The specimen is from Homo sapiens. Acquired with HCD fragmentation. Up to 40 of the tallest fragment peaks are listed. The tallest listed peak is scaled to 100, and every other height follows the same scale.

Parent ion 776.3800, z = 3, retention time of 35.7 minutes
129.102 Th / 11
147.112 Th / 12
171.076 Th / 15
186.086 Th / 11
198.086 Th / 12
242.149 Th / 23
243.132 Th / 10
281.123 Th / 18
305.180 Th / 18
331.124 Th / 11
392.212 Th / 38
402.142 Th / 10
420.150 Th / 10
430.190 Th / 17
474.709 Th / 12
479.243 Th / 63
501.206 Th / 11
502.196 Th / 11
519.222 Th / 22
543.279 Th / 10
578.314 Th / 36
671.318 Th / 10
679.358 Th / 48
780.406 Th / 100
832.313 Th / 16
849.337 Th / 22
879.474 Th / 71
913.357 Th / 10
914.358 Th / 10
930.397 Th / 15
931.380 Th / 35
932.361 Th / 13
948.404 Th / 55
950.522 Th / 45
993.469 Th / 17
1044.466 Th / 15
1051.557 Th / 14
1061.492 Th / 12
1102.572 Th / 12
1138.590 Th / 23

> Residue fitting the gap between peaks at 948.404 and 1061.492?
The distance between the peaks is 113.088, which fits the residue mass of leucine or isoleucine (L/I), 113.084.

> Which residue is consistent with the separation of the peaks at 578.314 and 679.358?
For a gap of 101.044, the match is threonine (T), with residue mass 101.048.

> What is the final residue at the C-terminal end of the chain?
Lysine (K).

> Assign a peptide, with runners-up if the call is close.
ANSM[+15.9949]VSENVIQSTAVTTVSSGTK
Confidence: almost certain
Close rivals: none found

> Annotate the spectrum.
129.102 y1-H2O | 147.112 y1 | 186.086 b2 | 242.149 int(IQ) | 305.180 y3 | 331.124 int(SEN) | 392.212 y4 | 402.142 b4-H2O | 420.150 b4 | 430.190 int(VSEN) | 479.243 y5 | 501.206 b5-H2O | 502.196 b5-NH3 | 519.222 b5 | 578.314 y6 | 679.358 y7 | 780.406 y8 | 832.313 b8-NH3 | 849.337 b8 | 879.474 y9 | 930.397 b9-H2O | 931.380 b9-NH3 | 948.404 b9 | 1044.466 b10-NH3 | 1051.557 y11 | 1061.492 b10 | 1138.590 y12